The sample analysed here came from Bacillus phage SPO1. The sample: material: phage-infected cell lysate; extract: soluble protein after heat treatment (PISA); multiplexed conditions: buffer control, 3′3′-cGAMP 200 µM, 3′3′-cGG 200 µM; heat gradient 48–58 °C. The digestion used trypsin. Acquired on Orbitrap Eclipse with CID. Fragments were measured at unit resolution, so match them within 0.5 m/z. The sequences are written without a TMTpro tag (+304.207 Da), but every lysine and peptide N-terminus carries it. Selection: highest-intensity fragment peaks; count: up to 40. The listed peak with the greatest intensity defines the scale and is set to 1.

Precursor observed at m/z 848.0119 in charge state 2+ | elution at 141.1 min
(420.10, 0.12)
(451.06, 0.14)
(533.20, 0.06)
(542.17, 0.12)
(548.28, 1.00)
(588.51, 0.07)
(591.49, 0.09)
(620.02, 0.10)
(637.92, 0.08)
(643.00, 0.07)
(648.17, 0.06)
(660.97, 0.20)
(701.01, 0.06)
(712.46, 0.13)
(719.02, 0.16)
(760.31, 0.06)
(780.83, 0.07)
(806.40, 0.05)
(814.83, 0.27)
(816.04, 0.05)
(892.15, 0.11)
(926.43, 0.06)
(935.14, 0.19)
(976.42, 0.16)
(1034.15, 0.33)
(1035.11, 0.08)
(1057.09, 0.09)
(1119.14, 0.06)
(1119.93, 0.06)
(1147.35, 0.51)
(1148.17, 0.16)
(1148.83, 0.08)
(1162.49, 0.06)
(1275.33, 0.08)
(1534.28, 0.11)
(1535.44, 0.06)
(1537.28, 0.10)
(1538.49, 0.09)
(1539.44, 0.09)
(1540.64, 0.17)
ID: DISVSEVLPK [near certain, 99%]
Formula: C64[13C]14H133N13[15N]4O23; Theoretical neutral mass: 1694.0111 Da; Share of listed intensity explained: 64%; Bonds covered: 8 of 9; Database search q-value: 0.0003; Species: Bacillus phage; Order not fixed by the main ion series: S5-E6
Matched peaks:
(420.10, 0.12) (b1+)
(451.06, 0.14) (y1+)
(533.20, 0.06) (b2+)
(542.17, 0.12) (?)
(548.28, 1.00) (y2+)
(588.51, 0.07) (?)
(591.49, 0.09) (?)
(620.02, 0.10) (b3+)
(637.92, 0.08) (y9++)
(643.00, 0.07) (y3-H2O+)
(648.17, 0.06) (?)
(660.97, 0.20) (y3+)
(701.01, 0.06) (b4-H2O+)
(712.46, 0.13) (?)
(719.02, 0.16) (b4+)
(760.31, 0.06) (y4+)
(780.83, 0.07) (?)
(806.40, 0.05) (?)
(814.83, 0.27) (?)
(816.04, 0.05) (?)
(892.15, 0.11) (?)
(926.43, 0.06) (?)
(935.14, 0.19) (b6+)
(976.42, 0.16) (y6+)
(1034.15, 0.33) (b7+)
(1035.11, 0.08) (b7+ iso1)
(1057.09, 0.09) (?)
(1119.14, 0.06) (?)
(1119.93, 0.06) (?)
(1147.35, 0.51) (b8+)
(1148.17, 0.16) (b8+ iso1)
(1148.83, 0.08) (?)
(1162.49, 0.06) (y8+)
(1275.33, 0.08) (y9+)
(1534.28, 0.11) (?)
(1535.44, 0.06) (?)
(1537.28, 0.10) (?)
(1538.49, 0.09) (?)
(1539.44, 0.09) (?)
(1540.64, 0.17) (?)